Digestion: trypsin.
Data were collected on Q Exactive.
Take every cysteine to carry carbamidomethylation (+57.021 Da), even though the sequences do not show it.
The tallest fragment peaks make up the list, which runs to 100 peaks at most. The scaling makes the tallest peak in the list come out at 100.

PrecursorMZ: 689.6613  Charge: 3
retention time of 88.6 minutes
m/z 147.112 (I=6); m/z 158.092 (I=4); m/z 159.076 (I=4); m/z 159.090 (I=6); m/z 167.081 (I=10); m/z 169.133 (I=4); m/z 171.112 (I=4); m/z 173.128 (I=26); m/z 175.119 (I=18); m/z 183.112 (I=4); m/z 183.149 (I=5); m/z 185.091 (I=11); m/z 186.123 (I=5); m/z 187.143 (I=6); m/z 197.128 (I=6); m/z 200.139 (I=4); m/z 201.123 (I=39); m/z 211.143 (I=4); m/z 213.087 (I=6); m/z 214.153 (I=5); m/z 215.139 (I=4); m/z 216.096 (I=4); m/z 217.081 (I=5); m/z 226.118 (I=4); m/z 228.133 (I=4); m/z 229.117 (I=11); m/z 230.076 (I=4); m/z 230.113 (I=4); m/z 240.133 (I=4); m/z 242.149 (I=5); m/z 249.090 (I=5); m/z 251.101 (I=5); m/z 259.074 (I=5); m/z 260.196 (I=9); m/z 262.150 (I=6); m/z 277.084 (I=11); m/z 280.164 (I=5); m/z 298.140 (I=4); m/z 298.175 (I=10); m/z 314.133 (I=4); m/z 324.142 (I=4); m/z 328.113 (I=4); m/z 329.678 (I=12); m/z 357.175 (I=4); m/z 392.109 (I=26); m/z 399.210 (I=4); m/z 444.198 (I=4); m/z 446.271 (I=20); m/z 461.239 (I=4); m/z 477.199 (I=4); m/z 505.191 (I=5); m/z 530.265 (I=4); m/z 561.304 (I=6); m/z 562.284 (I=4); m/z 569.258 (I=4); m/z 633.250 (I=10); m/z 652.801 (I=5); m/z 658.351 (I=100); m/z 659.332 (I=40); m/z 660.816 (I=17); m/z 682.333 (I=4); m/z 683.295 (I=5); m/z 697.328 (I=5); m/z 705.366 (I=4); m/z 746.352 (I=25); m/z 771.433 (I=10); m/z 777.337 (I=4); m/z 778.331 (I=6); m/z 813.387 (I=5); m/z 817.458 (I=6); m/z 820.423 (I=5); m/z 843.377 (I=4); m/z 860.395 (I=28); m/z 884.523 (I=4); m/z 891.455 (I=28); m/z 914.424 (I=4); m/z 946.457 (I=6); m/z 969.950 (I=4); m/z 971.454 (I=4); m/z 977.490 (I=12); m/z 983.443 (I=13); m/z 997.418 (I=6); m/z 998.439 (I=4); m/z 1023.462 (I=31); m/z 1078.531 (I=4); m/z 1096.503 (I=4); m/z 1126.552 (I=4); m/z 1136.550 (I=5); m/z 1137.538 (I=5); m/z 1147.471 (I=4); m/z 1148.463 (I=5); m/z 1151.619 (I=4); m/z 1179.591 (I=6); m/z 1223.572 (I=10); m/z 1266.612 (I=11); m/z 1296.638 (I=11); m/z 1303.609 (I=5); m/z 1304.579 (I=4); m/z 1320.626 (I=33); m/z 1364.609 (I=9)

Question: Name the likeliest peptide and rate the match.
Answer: M[Oxidation]EDIQIPSLYDSPYHSR
P(correct): 90%

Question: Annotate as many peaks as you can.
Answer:
ion	m/z
y1	175.119
y2	262.150
y3	399.210
y4	562.284
y5	659.332
y9	1137.538
b2	277.084
b3	392.109
b4	505.191
b5	633.250
b6	746.352
b7	843.377
y1-NH3	158.092
y11-NH3²⁺	652.801
b2-CH4SO	213.087
b2-H2O	259.074
b3-CH4SO	328.113
b5-CH4SO	569.258
b11-H2O	1303.609
b11-NH3	1304.579
a2	249.090
a4	477.199
internal-IPS-H2O	280.164
internal-IPS	298.175
internal-DIQ	357.175
internal-PSLY	461.239
Probable co-eluting peptide: GKPLSYYTGSELLPDTVAR, 3+, precursor 689.70. Ions: b2 186.123, y4 446.271, y6 658.351, y7 771.433, y8 884.523, b12 1296.638